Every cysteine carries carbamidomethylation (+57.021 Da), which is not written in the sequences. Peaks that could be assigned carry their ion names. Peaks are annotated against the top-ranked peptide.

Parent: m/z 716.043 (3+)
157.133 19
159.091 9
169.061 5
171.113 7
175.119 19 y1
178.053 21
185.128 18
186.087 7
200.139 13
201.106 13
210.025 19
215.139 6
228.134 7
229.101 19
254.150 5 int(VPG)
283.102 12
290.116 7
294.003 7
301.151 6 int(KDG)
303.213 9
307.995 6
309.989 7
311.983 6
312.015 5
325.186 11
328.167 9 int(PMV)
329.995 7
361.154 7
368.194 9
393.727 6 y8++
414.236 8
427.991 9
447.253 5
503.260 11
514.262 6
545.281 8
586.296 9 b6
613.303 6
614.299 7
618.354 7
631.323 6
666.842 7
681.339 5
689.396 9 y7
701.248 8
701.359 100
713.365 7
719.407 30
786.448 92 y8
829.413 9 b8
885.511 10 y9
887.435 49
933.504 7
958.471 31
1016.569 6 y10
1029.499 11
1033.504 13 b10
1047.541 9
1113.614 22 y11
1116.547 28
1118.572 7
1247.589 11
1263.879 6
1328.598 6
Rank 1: LRGGSDKDGFPMVPGVLASSR (prob. 0.90)
Chemical formula: C92H152N28O29S | Theoretical neutral mass: 2145.1001 Da | Explained intensity: 25% | Bond coverage: 8 of 20 | Protein's organism: Leishmania tarentolae | Order not shown by the fragments: L1-D6, K7-D8, G9-F10, G15-S20
Probably co-isolated: ALMSAAWPTEQAR, charge 2, m/z 716.36; its peaks: b2 = 185.128, y4 = 503.260, y6 = 701.359, y7 = 887.435, y8 = 958.471, y10 = 1116.547, y11 = 1247.589

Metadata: The study's record names Leishmania tarentolae and Trypanosoma cruzi cruzi. Digestion was done with trypsin. The instrument in this experiment was Q Exactive; ions were fragmented by HCD.